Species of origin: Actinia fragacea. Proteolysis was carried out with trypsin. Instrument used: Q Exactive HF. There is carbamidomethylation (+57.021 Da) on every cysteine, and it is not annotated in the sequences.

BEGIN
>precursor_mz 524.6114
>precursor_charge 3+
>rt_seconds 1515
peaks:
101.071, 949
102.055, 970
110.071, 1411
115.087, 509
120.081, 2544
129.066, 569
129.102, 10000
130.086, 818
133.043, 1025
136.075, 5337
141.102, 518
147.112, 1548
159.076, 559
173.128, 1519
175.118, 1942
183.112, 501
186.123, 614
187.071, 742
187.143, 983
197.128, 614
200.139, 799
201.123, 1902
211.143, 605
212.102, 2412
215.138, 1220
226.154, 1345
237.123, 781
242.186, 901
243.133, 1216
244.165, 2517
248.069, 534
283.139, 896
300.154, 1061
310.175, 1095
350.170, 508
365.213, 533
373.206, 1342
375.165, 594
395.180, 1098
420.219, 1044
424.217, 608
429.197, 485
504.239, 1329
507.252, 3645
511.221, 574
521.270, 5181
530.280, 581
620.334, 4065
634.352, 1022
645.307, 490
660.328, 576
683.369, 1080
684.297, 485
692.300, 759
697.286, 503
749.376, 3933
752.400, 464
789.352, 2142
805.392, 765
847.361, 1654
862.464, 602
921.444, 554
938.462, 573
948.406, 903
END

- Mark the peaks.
  129.10: y1-H2O; 130.09: y1-NH3; 136.08: immonium Y; 147.11: y1; 242.19: b2; 283.14: internal-PNA; 300.15: internal-ADL; 310.18: y2; 375.17: internal-PNY; 424.22: y3; 504.24: y4-NH3; 511.22: internal-PNAGNG; 521.27: y4; 634.35: y5; 749.38: y6; 752.40: b8; 921.44: b10-NH3; 938.46: b10

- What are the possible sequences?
  1) LKPNAGNGADLPNYK, probability 0.99

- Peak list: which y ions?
  y1, y2, y3, y4, y5 and y6.

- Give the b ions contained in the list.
  b2, b8 and b10.